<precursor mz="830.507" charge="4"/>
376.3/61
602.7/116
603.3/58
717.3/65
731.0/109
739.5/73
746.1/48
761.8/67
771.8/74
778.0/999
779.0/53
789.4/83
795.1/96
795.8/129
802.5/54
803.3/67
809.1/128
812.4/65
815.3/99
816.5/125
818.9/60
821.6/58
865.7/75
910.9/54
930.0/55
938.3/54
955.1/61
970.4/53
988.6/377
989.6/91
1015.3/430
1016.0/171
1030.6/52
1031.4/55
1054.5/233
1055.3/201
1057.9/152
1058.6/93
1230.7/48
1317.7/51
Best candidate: [TMT6plex]-QVASMTK[TMT6plex]PTTIIEK[TMT6plex]N[Deamidated]GDILTLK[TMT6plex] (confidence 95%)
Calculated mass: 3317.9655 Da | Share of listed intensity explained: 50% | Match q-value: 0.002 | Protein: Fatty acid-binding protein, heart (FABP3, P05413) | Protein positions: 32-53
What each peak is:
- b15^3, 778.0
- y7, 988.6
- y15^2, 1057.9
- y10^2, 795.8
- b11^2, 809.1
- y5, 816.5
- b7^2, 602.7
- y9^2, 731.0
- y7+i, 989.6
- b12^2, 865.7
- y20^3, 955.1
- y1, 376.3
- b13^2, 930.0

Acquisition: The analysed material came from Homo sapiens. Conditions of this sample: material: formalin-fixed paraffin-embedded tumour tissue; clinical group: soft tissue sarcoma; mixed: 10 sarcoma patient samples plus pooled reference; fraction: high-pH fraction 04. The peptides come from proteins digested with trypsin. Acquired on Orbitrap Fusion Lumos with CID. Expect fragment mass errors of up to 0.5 m/z.